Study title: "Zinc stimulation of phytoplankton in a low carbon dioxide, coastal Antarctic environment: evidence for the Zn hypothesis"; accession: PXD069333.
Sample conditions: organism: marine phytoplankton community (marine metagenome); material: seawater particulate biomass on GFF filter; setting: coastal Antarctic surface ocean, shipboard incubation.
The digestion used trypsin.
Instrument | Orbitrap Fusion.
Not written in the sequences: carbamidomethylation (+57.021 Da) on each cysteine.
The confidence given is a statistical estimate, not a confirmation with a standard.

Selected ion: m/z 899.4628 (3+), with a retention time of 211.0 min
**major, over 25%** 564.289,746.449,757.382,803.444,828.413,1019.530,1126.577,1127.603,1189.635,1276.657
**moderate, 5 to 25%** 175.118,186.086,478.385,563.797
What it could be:
1) LATQASNAAIQGFFSGLTDLTEAELK (highly likely)
PTMs: none
Precursor error: -1.4 ppm
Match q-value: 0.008
Observed mass: 2695.367 Da
Ion assignments:
| m/z | ion |
|---|---|
| 186.086 | internal NA |
| 757.382 | b8 |
| 803.444 | y7 |
| 828.413 | b9 |
| 1019.530 | y9 |
| 1126.577 | b12 |
| 1189.635 | y11 |
| 1276.657 | y12 |